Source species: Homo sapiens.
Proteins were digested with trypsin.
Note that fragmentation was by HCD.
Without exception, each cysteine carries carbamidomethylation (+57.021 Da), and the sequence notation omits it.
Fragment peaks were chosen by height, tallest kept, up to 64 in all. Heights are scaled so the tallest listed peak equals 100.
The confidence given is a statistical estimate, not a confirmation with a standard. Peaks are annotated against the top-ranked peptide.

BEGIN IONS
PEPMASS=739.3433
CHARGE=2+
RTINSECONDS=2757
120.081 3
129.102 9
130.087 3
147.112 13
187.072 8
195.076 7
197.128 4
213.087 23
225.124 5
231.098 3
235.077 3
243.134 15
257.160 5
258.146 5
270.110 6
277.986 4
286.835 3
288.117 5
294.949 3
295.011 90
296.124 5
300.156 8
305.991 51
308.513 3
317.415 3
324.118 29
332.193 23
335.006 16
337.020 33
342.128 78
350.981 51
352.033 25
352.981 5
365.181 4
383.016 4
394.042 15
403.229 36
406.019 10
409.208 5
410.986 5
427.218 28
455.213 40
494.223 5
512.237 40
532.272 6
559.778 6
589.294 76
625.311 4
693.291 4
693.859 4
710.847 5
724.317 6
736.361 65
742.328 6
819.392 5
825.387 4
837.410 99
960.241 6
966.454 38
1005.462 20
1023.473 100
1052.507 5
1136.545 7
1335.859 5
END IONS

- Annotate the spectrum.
  147.112 -> y1, 332.193 -> y3, 403.229 -> y4, 532.272 -> y5, 589.294 -> y6, 736.361 -> y7, 837.410 -> y8, 966.454 -> y9, 1023.473 -> y10, 213.087 -> b2, 342.128 -> b3, 455.213 -> b4, 512.237 -> b5, 742.328 -> b7, 129.102 -> y1-H2O, 130.087 -> y1-NH3, 257.160 -> y2-H2O, 258.146 -> y2-NH3, 819.392 -> y8-H2O, 1005.462 -> y10-H2O, 559.778 -> y11-H2O++, 195.076 -> b2-H2O, 324.118 -> b3-H2O, 494.223 -> b5-H2O, 724.317 -> b7-H2O, 427.218 -> a4, 187.072 -> internal-GE, 225.124 -> internal-EL-H2O, 231.098 -> internal-TE, 243.134 -> internal-EL, 270.110 -> internal-GET-H2O, 288.117 -> internal-GET, 300.156 -> internal-ELG, 120.081 -> immonium F

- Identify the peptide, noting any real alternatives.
  (pyro)-QTELGETFGEAGQK
Confidence: 0.99